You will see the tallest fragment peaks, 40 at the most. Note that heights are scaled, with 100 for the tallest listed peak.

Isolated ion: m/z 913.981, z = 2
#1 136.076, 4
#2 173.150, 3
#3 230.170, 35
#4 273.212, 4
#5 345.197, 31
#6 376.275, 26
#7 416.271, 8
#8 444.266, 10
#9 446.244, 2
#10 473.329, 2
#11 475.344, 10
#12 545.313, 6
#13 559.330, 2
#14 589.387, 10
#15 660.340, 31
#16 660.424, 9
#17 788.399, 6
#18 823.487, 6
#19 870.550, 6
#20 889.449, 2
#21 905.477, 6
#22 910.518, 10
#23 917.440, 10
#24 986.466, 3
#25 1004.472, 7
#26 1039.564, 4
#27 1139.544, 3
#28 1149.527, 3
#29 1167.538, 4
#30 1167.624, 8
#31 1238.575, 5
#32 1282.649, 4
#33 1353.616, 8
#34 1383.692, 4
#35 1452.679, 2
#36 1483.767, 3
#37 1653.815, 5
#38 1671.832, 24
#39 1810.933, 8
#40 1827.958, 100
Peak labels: y1 +K(tmt) 376.275, y2 +V 475.344, y3 +N 589.387, y4 +A 660.424, y5 +Y 823.487, y6 +S 910.518, y7 +E 1039.564, y8 +Q 1167.624, y9 +D 1282.649, y10 +T 1383.692, b1 +(tmt)-D 345.197, b2 +V 444.266, b3 +T 545.313, b4 +D 660.340, b5 +Q 788.399, b6 +E 917.440, b7 +S 1004.472, b8 +Y 1167.538, b9 +A 1238.575, b7-18 986.466, b8-18 1149.527, a2 416.271, a6 889.449, a8 1139.544, imm(Y) 136.076, cleaved tag 230.170
Assignment: (tmt)-DVTDQESYANVK(tmt), probability 99%
Modifications: a TMT 6/10/11-plex tag on the N-terminus and a TMT 6/10/11-plex tag on K12
Monoisotopic mass: 1825.9464 Da
Explained intensity: 60%
Cleavages seen: 11 of 11
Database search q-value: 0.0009
Observed mass: 1825.947 Da
Peptide ends: one end was not made by the enzyme
Residues whose order the peaks leave open: none

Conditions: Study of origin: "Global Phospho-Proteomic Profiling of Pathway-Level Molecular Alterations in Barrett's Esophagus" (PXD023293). Organism: Homo sapiens. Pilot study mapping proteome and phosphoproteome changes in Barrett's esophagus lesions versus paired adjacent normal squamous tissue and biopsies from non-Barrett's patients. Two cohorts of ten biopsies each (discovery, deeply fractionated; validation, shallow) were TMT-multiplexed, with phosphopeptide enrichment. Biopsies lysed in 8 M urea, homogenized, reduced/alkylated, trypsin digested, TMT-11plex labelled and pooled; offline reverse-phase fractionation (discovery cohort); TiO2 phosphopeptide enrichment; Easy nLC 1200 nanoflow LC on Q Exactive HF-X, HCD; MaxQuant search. Experimental condition: material: esophageal biopsy; multiplexed: Barrett's esophagus, paired adjacent normal and non-Barrett's control biopsies. Peptides were generated by digestion with trypsin. Analysis was carried out on Q Exactive HF-X. Where isotope peaks gave a fragment's charge, it was converted to its singly charged m/z.